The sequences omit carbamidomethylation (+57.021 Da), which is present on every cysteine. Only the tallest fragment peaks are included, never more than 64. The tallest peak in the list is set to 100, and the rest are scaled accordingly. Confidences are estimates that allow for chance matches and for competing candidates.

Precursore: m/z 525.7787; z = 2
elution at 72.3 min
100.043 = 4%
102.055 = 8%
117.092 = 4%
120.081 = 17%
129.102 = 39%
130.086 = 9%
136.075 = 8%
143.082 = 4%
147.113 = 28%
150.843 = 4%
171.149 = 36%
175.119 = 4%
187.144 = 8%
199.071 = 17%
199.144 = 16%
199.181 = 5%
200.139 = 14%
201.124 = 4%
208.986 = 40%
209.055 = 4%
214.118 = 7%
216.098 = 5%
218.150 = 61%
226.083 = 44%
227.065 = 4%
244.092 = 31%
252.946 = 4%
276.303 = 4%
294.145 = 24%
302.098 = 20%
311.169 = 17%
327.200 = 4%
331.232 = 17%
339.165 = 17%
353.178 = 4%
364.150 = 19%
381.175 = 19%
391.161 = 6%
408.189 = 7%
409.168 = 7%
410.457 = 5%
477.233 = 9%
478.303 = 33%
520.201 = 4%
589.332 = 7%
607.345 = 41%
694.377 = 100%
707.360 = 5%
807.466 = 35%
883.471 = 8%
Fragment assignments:
147.113	y1
218.150	y2
331.232	y3
478.303	y4
607.345	y5
694.377	y6
807.466	y7
244.092	b2
129.102	y1-H2O
130.086	y1-NH3
200.139	y2-H2O
201.124	y2-NH3
589.332	y5-H2O
226.083	b2-H2O
227.065	b2-NH3
339.165	b3-H2O
102.055	a1
216.098	a2
364.150	internal SEF
477.233	internal LSEF
120.081	imm F
Top hit: ENLSEFIAK
Estimated confidence: very strong, 99%
PTMs: none; Chemical formula: C47H75N11O16; Monoisotopic mass: 1049.5393 Da; Error: +3.3 ppm; Share of listed intensity explained: 64%; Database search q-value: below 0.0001; Source protein: GTPase Obg (obgE, A0A3S6QQ17); Protein's organism: Liquorilactobacillus hordei; Neutral mass: 1049.543 Da; Order not shown by the fragments: E1-N2

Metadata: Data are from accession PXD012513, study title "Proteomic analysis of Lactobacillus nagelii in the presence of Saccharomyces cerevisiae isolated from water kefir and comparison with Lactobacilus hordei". Sample details: organism: Liquorilactobacillus hordei; strain: TMW 1.1822; material: whole culture cells; treatment: none (single culture); time: 10 hour; medium: water kefir medium. Digested with trypsin. Instrument: Q Exactive HF (fragmentation by HCD).